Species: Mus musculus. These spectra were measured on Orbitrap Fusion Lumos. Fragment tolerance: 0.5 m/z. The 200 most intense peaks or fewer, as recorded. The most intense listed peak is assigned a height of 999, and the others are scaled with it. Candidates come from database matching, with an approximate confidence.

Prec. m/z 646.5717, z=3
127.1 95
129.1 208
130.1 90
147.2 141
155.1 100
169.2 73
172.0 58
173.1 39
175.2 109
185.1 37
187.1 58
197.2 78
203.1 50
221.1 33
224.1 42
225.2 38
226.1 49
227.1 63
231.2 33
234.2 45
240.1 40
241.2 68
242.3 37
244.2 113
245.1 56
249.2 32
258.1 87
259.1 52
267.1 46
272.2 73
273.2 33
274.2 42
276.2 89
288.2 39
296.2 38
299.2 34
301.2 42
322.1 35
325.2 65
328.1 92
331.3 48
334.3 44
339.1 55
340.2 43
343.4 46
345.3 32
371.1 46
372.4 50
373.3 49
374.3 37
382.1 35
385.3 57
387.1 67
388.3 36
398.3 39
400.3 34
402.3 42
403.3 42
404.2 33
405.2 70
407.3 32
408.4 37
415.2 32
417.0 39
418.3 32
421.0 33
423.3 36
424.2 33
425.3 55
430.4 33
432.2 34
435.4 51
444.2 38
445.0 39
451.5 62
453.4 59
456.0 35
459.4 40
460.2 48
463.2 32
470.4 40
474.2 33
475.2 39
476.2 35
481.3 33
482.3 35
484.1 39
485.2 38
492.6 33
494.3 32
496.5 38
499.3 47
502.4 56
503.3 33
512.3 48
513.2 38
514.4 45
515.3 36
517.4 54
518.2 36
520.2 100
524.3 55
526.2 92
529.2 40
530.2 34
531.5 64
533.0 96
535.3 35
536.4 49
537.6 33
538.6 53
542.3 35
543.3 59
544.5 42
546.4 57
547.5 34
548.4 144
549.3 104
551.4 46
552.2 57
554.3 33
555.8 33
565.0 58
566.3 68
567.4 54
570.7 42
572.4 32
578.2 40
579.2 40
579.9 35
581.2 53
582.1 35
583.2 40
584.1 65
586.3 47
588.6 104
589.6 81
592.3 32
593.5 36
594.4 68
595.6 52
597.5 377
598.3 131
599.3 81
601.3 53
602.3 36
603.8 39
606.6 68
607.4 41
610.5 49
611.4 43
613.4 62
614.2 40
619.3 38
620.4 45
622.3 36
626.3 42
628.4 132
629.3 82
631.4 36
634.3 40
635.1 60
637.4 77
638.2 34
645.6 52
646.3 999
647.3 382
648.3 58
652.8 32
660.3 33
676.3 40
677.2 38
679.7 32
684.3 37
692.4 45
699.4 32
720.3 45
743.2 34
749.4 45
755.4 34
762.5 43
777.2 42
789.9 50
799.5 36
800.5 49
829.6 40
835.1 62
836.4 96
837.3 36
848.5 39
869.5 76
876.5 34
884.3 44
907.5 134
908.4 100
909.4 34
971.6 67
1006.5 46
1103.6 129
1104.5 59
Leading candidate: GNS[+79.9663]DDEHPVASDNDEEK - 99%
Molecular formula: C72H109N22O39P; Mass error: -1.4 ppm; From protein: RNA polymerase-associated protein LEO1 (Leo1, Q5XJE5); Organism: Mus musculus; Neutral mass: 1936.693 Da; Residues the ladder does not order: G1-S3, D4-H7
Fragment matches: 129.1 [y1-H2O]; 147.2 [y1]; 241.2 [b3-H3PO4]; 276.2 [y2]; 339.1 [b3]; 405.2 [y3]; 520.2 [y4]; 634.3 [y5]; 652.8 [b12++]; 749.4 [y6]; 836.4 [y7]; 837.3 [y7 iso1]; 907.5 [y8]; 908.4 [y8 iso1]; 1006.5 [y9]; 1103.6 [y10]; 1104.5 [y10 iso1]